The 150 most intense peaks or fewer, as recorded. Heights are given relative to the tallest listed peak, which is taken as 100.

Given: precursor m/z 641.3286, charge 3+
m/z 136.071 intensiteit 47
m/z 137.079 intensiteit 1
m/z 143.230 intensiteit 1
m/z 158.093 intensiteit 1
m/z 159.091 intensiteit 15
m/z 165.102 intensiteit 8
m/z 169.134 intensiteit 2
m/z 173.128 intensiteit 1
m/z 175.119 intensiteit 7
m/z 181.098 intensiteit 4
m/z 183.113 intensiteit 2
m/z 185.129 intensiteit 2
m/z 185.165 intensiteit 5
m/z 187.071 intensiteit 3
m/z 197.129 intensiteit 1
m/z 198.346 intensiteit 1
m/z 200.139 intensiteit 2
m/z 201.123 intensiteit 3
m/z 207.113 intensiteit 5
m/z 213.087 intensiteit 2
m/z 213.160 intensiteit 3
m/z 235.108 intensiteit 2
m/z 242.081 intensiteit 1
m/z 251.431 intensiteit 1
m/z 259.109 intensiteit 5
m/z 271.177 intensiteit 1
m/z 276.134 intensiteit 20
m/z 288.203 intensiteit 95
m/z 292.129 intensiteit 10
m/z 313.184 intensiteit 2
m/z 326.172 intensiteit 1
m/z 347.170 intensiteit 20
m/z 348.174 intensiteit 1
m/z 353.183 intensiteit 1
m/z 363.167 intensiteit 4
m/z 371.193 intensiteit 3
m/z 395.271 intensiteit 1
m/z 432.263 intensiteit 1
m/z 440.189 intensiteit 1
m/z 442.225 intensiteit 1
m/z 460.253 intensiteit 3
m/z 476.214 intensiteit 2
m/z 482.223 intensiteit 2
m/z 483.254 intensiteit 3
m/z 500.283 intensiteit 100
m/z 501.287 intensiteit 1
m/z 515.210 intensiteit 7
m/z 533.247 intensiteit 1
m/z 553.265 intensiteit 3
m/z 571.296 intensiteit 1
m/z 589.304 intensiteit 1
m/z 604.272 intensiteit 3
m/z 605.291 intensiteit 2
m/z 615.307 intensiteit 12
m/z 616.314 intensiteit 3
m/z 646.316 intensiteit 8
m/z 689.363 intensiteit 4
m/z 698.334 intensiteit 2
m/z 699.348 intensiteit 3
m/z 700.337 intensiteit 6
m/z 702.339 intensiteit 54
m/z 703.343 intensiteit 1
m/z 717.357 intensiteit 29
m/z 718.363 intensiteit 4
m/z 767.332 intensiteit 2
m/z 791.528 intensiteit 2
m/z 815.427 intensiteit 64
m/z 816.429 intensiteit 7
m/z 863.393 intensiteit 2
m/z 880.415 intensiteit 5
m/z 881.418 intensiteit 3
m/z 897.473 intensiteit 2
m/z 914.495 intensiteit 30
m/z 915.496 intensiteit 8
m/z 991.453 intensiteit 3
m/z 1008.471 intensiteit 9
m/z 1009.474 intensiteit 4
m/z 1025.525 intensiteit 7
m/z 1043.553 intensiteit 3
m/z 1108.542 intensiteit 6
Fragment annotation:
ion	m/z
y1 +R	175.119
y2 +L	288.203
y4 +PD	500.283
y5 +D	615.307
y6 +S	702.339
y7 +L	815.427
y8 +V	914.495
b2 +FQ	276.134
b3 +A	347.170
b4 +I	460.253
b6 +GE	646.316
b7 +A	717.357
b8 +Y	880.415
b9 +Q	1008.471
y1-NH3	158.093
y2-NH3	271.177
y4-NH3	483.254
y8-NH3	897.473
y9-NH3	1025.525
b2-NH3	259.109
b7-H2O	699.348
b7-NH3	700.337
b8-NH3	863.393
b9-NH3	991.453
a4	432.263
a7	689.363
internal LS-CO	173.128
internal LS-H2O	183.113
internal AI	185.129
internal VL-CO	185.165
internal GE	187.071
internal LS	201.123
internal AY-CO	207.113
internal DP	213.087
internal VL	213.160
internal AY	235.108
internal YQ	292.129
internal QAI	313.184
internal PDL	326.172
internal AYQ	363.167
internal AIGE	371.193
b3 13C	348.174
y4 13C	501.287
y5 13C	616.314
y6 13C	703.343
b7 13C	718.363
y7 13C	816.429
b8 13C	881.418
y8 13C	915.496
b9 13C	1009.474
Match: FQAIGEAYQVLSDPDLR (prob. 0.99)
Molecular formula: C86H132N22O28; Calculated monoisotopic mass: 1920.9581 Da; Share of listed intensity explained: 82%; Protein match: J domain-containing protein (SMACR_07415, A0A8S8ZLT3); Protein positions: 48-64; Observed mass: 1920.964 Da; Stretches of unproven order: F1-Q2, G5-E6, P14-D15

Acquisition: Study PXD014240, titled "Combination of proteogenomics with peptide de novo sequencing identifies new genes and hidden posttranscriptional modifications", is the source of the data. The sample was sourced from Sordaria macrospora. Recorded for this sample: strain: R19027 (wild type); genotype: wild type; genome: PRJNA391581; material: mycelium; time: 7 days; medium: BMM liquid medium; method: trypsin digestion, pH 8. Proteins were cut into peptides with trypsin.